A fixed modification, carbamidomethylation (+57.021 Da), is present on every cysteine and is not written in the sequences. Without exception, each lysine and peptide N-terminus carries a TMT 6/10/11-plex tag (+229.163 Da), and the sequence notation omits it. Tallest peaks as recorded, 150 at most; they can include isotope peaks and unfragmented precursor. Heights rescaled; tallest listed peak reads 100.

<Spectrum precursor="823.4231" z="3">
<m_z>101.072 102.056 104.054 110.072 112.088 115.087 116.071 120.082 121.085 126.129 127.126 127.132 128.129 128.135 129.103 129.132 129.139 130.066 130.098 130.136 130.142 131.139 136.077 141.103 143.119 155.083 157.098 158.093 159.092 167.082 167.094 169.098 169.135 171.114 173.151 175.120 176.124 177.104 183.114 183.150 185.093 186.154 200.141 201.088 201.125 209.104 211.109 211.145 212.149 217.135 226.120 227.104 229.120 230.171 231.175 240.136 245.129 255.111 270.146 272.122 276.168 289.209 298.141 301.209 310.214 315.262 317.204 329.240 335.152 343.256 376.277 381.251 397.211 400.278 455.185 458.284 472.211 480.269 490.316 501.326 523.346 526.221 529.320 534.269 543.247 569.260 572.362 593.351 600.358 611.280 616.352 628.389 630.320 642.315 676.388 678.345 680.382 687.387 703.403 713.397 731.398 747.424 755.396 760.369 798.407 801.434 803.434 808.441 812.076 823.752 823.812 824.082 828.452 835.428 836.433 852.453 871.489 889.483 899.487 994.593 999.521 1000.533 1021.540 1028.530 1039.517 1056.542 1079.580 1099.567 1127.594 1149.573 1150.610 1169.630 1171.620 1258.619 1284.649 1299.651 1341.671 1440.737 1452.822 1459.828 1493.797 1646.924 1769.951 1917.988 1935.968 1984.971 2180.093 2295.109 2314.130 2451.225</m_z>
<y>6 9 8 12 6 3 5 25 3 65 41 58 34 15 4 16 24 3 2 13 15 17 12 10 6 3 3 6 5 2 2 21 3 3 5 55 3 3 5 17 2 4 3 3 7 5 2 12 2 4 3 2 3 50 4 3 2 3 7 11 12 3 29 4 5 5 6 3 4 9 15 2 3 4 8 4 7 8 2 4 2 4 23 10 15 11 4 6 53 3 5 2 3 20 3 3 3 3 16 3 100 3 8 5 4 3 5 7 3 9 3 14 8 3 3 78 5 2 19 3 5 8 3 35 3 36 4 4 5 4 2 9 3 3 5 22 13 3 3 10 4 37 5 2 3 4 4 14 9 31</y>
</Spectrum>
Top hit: IGEAMPAEVGDIGFPIVAHCR (99%)
Modified residues: only the fixed ones | Theoretical neutral mass: 2467.2555 Da | Precursor mass error: -3.2 ppm | Cleavages seen: 20 of 20 | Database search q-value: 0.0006 | Taxon: Cupriavidus necator | Measured neutral mass: 2467.247 Da | Order not shown by the fragments: none
What each peak is:
* 102.056 = immonium E
* 104.054 = immonium M
* 110.072 = immonium H
* 112.088 = immonium R-NH3
* 120.082 = immonium F
* 121.085 = immonium F 13C
* 126.129 = reporter
* 127.126 = reporter
* 127.132 = reporter
* 128.129 = reporter
* 128.135 = reporter
* 129.103 = int VG-CO
* 129.132 = reporter
* 129.139 = reporter
* 130.136 = reporter
* 130.142 = reporter
* 131.139 = reporter
* 141.103 = int PA-CO
* 143.119 = int IG-CO
* 157.098 = int VG
* 158.093 = y1-NH3
* 169.098 = int PA
* 171.114 = int IG
* 175.120 = y1
* 176.124 = y1 13C
* 183.150 = int PI-CO
* 201.088 = int EA
* 201.125 = int EV-CO
* 209.104 = int AH
* 211.109 = int EV-H2O
* 211.145 = int PI
* 212.149 = int PI 13C
* 217.135 = int FP-CO
* 229.120 = int EV
* 230.171 = cleaved tag
* 231.175 = cleaved tag 13C
* 245.129 = int FP
* 298.141 = int PAE
* 310.214 = int PIV
* 315.262 = a1
* 335.152 = y2
* 343.256 = b1
* 381.251 = int PIVA
* 397.211 = int PAEV
* 400.278 = b2
* 455.185 = y3-NH3
* 472.211 = y3
* 501.326 = a3
* 526.221 = y4-NH3
* 529.320 = b3
* 543.247 = y4
* 569.260 = int PAEVGD
* 572.362 = a4
* 600.358 = b4
* 642.315 = y5
* 678.345 = int PIVAHC
* 703.403 = a5
* 731.398 = b5
* 755.396 = y6
* 828.452 = b6
* 835.428 = y7-NH3
* 836.433 = y7-NH3 13C
* 852.453 = y7
* 871.489 = a7
* 899.487 = b7
* 999.521 = y8
* 1000.533 = a8
* 1028.530 = b8
* 1039.517 = y9-NH3
* 1056.542 = y9
* 1127.594 = b9
* 1169.630 = y10
* 1284.649 = y11
* 1299.651 = b11
* 1341.671 = y12
* 1440.737 = y13

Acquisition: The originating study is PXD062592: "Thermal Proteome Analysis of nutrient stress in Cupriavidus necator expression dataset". Sample from Cupriavidus necator H16. Cells lysed in urea or heated over a 30–100 °C gradient then lysed; tryptic digestion, TMT-10plex labelling for thermal profiling; nano-LC C18, 300 min gradient; Q Exactive positive mode, top-12 DDA HCD; MaxQuant search. Sample details: strain: H16; material: cells. Digestion of the proteins employed trypsin. Instrument: Q Exactive. Peaks come from MaxQuant's processed lists, in which most multiply charged fragments are given as 1+.